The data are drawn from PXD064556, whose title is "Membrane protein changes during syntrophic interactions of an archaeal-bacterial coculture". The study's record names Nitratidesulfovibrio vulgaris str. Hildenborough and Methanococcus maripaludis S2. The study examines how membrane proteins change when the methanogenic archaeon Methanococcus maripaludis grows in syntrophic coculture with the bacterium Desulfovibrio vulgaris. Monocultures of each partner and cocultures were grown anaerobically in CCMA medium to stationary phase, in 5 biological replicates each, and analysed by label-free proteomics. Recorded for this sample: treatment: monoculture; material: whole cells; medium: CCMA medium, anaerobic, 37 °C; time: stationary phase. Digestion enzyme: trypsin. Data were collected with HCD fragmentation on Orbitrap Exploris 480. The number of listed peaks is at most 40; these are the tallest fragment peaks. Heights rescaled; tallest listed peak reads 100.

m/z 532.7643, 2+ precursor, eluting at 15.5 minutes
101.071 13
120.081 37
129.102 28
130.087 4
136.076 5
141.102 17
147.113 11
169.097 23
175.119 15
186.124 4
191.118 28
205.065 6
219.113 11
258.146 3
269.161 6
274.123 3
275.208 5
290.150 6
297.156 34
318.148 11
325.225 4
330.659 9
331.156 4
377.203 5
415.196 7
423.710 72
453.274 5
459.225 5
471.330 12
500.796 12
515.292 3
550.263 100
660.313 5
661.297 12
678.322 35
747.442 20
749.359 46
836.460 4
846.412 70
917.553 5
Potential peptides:
- FAPAQPYDR (confidence 0.99)
Molecular formula: C49H69N13O14
Calculated monoisotopic mass: 1063.5087 Da
Mass error: +5.0 ppm
Bonds covered: 7 of 8
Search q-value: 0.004
From protein: Methyl-coenzyme M reductase subunit gamma (mcrG, Q6LWZ6)
Taxon: Methanococcus maripaludis
Specificity: one end was not made by the enzyme
Residues the ladder does not order: P6-Y7
Labelled peaks: 101.071 imm. Q, 120.081 imm. F, 136.076 imm. Y, 141.102 int(AP-CO), 169.097 int(AP), 175.119 y1, 191.118 a2, 219.113 b2, 290.150 y2, 297.156 int(PAQ), 330.659 y5-H2O^2, 415.196 y7-NH3^2, 423.710 y7^2, 459.225 y8^2, 550.263 y4, 660.313 y5-H2O, 661.297 y5-NH3, 678.322 y5, 749.359 y6, 846.412 y7